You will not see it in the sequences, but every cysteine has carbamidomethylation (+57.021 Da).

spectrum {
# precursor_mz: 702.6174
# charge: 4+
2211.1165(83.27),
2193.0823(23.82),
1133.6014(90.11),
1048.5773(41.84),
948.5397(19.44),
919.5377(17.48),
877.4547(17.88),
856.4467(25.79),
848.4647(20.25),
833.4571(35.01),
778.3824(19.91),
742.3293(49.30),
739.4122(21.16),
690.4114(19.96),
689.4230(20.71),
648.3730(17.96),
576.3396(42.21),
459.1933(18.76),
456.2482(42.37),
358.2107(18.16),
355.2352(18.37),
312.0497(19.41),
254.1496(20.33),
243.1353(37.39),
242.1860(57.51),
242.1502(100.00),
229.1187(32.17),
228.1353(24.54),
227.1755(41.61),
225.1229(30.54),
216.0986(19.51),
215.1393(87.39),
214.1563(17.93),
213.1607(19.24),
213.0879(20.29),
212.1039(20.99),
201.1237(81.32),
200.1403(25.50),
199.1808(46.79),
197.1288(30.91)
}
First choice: LQLLEPFDKWDGKDLEDLQILIK with a calcium ion in place of two protons (+37.947 Da); the site is not settled [0.25]
What each peak is: 2211.1165 [y18] | 242.1502 [b2] | 355.2352 [b3] | 242.1860 [y2-H2O] | 2193.0823 [y18-H2O] | 225.1229 [b2-NH3] | 214.1563 [a2]

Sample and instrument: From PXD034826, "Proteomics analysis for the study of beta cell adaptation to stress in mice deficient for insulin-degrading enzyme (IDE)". Biological source: Mus musculus. Sample conditions: strain: NOD; material: pancreatic islets. The protease here was trypsin. The data come from timsTOF. Charge deconvolution was applied to those fragments whose charge was readable.